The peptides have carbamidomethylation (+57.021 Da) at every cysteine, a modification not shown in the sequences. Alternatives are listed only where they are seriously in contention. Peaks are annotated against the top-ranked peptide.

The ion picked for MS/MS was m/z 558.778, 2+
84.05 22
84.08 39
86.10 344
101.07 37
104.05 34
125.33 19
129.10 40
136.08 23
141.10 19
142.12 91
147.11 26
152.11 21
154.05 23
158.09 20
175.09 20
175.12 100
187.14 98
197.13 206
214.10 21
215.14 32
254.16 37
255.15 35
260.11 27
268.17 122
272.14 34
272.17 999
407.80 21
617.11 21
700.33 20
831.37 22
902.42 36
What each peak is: imm Q-17 84.05, imm L/I 86.10, imm Q 101.07, imm M 104.05, y1-17 158.09, y1 175.12, a2 187.14, b2-18 197.13, b2 215.14, y2-18 254.16, y2-17 255.15, int MQ 260.11, b3-18 268.17, y2 272.17, y6 700.33, y7 831.37, y8 902.42
First choice: LTAMQQGDPR (0.99)
Modifications: none
Molecular formula: C45H77N15O16S
Calculated mass: 1115.5393 Da
Bond coverage: 5 of 9
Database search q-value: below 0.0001
Precursor neutral mass: 1115.541 Da
Stretches of unproven order: L1-T2, Q5-D8

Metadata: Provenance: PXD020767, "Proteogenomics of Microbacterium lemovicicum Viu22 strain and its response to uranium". The sample was taken from Microbacterium sp. LEw-1055. Proteins separated by SDS-PAGE, bands sliced and digested with trypsin; peptides analysed by nanoLC-MS/MS on a Q Exactive HF with a 180-min gradient. Digestion enzyme: trypsin. What were the spectra measured on? Q Exactive HF.